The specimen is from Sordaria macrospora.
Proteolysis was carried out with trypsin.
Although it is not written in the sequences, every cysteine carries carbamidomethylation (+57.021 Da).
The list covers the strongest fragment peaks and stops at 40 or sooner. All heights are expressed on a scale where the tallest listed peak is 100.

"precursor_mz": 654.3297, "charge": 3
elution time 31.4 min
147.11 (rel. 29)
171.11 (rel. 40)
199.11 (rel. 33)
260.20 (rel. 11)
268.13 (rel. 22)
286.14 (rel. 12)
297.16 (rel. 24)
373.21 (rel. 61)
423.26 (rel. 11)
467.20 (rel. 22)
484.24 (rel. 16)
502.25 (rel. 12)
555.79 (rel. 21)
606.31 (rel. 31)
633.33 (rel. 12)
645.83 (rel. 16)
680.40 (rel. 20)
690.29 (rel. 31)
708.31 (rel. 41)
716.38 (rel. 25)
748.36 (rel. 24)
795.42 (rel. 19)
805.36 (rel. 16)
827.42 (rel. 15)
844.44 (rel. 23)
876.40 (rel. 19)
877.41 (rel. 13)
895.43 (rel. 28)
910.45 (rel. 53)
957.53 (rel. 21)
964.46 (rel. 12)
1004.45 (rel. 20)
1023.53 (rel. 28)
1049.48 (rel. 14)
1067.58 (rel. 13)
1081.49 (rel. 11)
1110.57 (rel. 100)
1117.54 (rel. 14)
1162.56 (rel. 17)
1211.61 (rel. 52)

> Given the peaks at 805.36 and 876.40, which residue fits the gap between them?
Measured gap 71.04 versus residue mass 71.04: a match to alanine (A).

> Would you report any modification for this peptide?
No reportable modification.

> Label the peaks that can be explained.
147.11,y1
297.16,internal-PAQ
373.21,y3
467.20,b4
484.24,y4-H2O
502.25,y4
690.29,b7-H2O
708.31,b7
716.38,y6
805.36,b8
827.42,y7-NH3
844.44,y7
876.40,b9
957.53,y8
1004.45,b10
1067.58,y9-H2O
1117.54,b11

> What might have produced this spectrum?
1. HNQSPGSPAQLQTLEPEK (high)
Probably mixed in: VGADAFDSGSVGAR, charge 2, m/z 654.81; its peaks: y7 633.33, y8 748.36, y9 895.43, y11 1081.49